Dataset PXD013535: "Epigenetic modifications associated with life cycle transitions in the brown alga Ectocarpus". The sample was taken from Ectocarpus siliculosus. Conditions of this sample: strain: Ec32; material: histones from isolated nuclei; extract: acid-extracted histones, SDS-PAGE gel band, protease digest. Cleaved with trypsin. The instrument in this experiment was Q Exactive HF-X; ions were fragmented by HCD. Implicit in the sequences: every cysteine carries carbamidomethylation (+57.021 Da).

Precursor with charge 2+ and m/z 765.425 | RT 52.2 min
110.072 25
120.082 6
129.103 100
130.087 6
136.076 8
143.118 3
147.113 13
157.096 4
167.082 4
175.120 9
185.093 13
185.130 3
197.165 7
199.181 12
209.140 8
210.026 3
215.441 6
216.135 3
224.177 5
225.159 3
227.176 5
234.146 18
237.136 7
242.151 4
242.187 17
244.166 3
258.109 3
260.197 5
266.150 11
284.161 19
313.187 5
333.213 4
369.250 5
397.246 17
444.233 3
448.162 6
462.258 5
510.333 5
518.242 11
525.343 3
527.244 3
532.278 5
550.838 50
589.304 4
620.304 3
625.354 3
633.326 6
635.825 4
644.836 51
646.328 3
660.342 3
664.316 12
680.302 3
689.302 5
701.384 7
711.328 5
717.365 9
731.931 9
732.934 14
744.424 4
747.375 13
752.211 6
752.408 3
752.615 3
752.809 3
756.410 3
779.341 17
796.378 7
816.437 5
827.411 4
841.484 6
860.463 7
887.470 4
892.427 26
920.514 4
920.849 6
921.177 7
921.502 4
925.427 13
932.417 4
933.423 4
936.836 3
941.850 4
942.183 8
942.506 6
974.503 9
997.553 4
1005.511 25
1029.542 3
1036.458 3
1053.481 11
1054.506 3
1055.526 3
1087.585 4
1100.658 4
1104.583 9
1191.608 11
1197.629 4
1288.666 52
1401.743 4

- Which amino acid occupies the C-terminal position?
  Lysine (K)

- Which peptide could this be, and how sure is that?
  KLPSVLIDSDEVSK
How sure: 99%

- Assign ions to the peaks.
  m/z 129.103: y1-H2O
m/z 1288.666: y12
m/z 644.836: y12++
m/z 892.427: y8
m/z 1005.511: y9
m/z 284.161: PSV internal
m/z 234.146: y2
m/z 242.187: b2
m/z 779.341: y7
m/z 397.246: LPSV internal
m/z 147.113: y1
m/z 664.316: y6
m/z 1191.608: y11
m/z 266.150: PSV-H2O internal
m/z 1104.583: y10
m/z 701.384: y13++
m/z 130.087: y1-NH3
m/z 510.333: PSVLI internal
m/z 224.177: b2-H2O
m/z 462.258: y4
m/z 1401.743: y13
m/z 333.213: y3
m/z 1197.629: b11
m/z 635.825: y12-H2O++
m/z 225.159: b2-NH3
m/z 625.354: PSVLID internal
m/z 216.135: y2-H2O
m/z 525.343: b5

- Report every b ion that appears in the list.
  b2, b5 and b11.

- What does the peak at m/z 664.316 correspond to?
  Peak at m/z 664.316, assigned y6: the last 6 residues (SDEVSK), charge 1+.

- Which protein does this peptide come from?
  Proteasome alpha-type subunits domain-containing protein (Esi_0363_0007, D7FZD1), residues 51 to 64.

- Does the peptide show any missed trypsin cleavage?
  Cleavage did not occur after K1; the total is 1.